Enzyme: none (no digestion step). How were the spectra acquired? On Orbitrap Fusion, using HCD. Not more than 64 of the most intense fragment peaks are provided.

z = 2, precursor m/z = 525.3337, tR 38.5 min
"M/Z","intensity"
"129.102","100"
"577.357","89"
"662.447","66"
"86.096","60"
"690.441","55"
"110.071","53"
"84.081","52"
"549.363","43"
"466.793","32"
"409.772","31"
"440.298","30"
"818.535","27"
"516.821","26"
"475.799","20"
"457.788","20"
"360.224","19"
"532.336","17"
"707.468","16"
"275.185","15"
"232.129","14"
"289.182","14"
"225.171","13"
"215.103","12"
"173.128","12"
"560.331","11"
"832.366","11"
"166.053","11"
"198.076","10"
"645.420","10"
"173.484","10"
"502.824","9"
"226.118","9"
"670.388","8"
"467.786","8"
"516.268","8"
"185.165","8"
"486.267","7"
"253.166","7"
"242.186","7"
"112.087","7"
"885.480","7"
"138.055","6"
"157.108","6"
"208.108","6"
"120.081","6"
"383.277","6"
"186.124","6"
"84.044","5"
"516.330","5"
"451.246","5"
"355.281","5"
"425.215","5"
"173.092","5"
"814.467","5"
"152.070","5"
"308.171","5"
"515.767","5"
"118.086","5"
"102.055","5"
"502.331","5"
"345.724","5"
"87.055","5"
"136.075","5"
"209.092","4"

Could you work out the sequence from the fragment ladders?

Neutral mass 1048.653 Da (precursor m/z 525.3337, 2+).

y-ion series, C-terminus onward, starting at 19.018 (water plus a proton):
y1 118.086: +99.068 = V
y2 232.129: +114.043 = N
y3 360.224: +128.095 = K
Subtracting the last y ion from MH+: 689.44 = an open gap

b ions: N-terminus first, starting mass one proton (1.007):
b ion 383.277: +382.270 = an open gap
b ion 440.298: +57.021 = G
b ion 577.357: +137.059 = H
b ion 690.441: +113.084 = L/I
b ion 818.535: +128.094 = K
Final b -> MH+ less water: 213.11 = a gap that may be G + R, or N + V (this step gives no order)

From these steps alone: [382.270 Da]GHLKNV. L = Leu or Ile.

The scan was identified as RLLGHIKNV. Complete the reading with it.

Gap 382.270 -> RLL (382.269)
The whole peptide comes to 1048.651 Da, against 1048.653 measured.

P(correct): 99%
Marked peaks: 84.081 is immonium K-NH3 | 86.096 is immonium L/I | 87.055 is immonium N | 110.071 is immonium H | 112.087 is immonium R-NH3 | 118.086 is y1 | 215.103 is y2-NH3 | 232.129 is y2 | 242.186 is int(IK) | 253.166 is b2-NH3 | 289.182 is b5^2 | 308.171 is int(LGH) | 345.724 is b6^2 | 355.281 is a3 | 360.224 is y3 | 383.277 is b3 | 409.772 is b7^2 | 440.298 is b4 | 457.788 is b8-H2O^2 | 466.793 is b8^2 | 516.330 is parent-H2O^2 | 516.821 is parent-NH3^2 | 549.363 is a5 | 560.331 is b5-NH3 | 577.357 is b5 | 662.447 is a6 | 690.441 is b6 | 818.535 is b7